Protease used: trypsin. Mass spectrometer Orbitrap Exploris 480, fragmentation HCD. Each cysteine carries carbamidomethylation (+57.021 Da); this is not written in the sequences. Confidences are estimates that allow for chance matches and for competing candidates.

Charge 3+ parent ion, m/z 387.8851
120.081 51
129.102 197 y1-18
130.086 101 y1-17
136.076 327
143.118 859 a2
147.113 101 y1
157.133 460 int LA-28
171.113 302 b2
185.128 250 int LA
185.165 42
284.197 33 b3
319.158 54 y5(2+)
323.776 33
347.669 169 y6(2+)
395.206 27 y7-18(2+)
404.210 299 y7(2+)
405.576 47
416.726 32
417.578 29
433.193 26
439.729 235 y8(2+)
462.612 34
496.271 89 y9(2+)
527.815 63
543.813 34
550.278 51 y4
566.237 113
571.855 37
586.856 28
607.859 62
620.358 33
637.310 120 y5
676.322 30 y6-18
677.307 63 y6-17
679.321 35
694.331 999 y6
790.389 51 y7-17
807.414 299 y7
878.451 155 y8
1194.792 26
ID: AVLAIGSSRCK
P(correct): 99%
Modifications: only the fixed ones
Precursor error: -0.1 ppm
Intensity explained: 82%
Bonds covered: 7 of 10
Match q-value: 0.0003
Observed mass: 1160.633 Da
Cleavage: one end was not made by the enzyme